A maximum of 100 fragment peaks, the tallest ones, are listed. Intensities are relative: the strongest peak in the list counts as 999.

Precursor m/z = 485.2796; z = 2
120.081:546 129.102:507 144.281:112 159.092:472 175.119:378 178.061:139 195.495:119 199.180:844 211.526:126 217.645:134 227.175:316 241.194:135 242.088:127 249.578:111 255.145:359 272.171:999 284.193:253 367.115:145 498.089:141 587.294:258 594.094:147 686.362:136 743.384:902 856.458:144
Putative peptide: LLGVWEPR
How sure: 0.99
Lower-ranked matches: none in contention
Mods: none | Theoretical neutral mass: 968.5444 Da | Mass error: +0.3 ppm | Matched intensity: 67% | Backbone bonds with an ion: 6 of 7 | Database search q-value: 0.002 | From protein: Translocon subunit (SEC61, A0A229XFY9) | Position in protein: 322-329 | Residues whose order the peaks leave open: W5-E6
Peak identities: y1 = 175.119; y2 = 272.171; y4 = 587.294; y5 = 686.362; y6 = 743.384; y7 = 856.458; b2 = 227.175; b3 = 284.193; y2-17 = 255.145; a2 = 199.180; immonium W = 159.092

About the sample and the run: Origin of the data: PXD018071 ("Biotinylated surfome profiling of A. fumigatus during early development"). This one is from Aspergillus fumigatus CEA10. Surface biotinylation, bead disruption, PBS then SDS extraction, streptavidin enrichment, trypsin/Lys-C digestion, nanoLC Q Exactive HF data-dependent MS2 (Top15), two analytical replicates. Recorded for this sample: strain: CEA10; extract: SDS buffer extract. Proteolytic enzyme: trypsin. MS/MS acquired on Q Exactive HF.